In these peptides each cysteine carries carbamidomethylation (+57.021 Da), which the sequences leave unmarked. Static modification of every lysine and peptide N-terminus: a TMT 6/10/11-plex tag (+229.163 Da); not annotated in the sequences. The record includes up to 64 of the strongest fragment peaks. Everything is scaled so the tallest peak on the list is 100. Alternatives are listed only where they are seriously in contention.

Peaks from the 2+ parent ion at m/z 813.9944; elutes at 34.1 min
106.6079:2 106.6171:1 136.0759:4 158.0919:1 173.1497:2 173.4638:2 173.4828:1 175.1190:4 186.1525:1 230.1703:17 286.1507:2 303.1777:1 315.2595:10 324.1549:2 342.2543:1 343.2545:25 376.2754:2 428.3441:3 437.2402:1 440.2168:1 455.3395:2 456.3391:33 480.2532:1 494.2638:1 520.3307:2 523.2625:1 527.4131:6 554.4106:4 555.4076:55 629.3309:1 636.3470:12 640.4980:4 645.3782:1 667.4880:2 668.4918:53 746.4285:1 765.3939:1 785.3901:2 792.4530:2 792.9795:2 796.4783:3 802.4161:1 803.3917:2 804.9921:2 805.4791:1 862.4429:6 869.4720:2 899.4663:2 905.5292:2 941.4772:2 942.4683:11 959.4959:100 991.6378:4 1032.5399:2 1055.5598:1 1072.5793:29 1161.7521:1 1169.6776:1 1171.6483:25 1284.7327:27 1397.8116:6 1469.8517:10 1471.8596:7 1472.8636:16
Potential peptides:
1. LLVIPPELGYGAR (0.99)
Molecular formula: C74[13C]4H128N17[15N]O19
Calculated mass: 1625.9708 Da
Error: +2.1 ppm
Share of listed intensity explained: 84%
Bond coverage: 11 of 12
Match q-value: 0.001
Order taken from the database: G11-A12
Labelled peaks: Imm-Y (136.0759), y1-NH3 (158.0919), y1 (175.1190), tag ion (230.1703), y3-NH3 (286.1507), y3 (303.1777), a1 (315.2595), internal PPE (324.1549), b1 (343.2545), a2 (428.3441), internal IPPE (437.2402), b2 (456.3391), y9^2+ (480.2532), internal PPELG (494.2638), y5 (523.2625), a3 (527.4131), b3 (555.4076), y6 (636.3470), a4 (640.4980), b4 (668.4918), y7 (765.3939), prec-H2O^2+ (804.9921), prec-NH3^2+ (805.4791), y8 (862.4429), y9-H2O (941.4772), y9-NH3 (942.4683), y9 (959.4959), b7 (991.6378), y10-NH3 (1055.5598), y10 (1072.5793), b9 (1161.7521), y11 (1171.6483), y12 (1284.7327)

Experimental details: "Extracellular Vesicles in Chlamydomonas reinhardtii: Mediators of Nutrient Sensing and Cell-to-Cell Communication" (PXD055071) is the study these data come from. The sample is from Chlamydomonas reinhardtii. Sample details: material: extracellular vesicles from culture medium. Digestion of the proteins employed trypsin. Instrument: Orbitrap Fusion (fragmentation by HCD).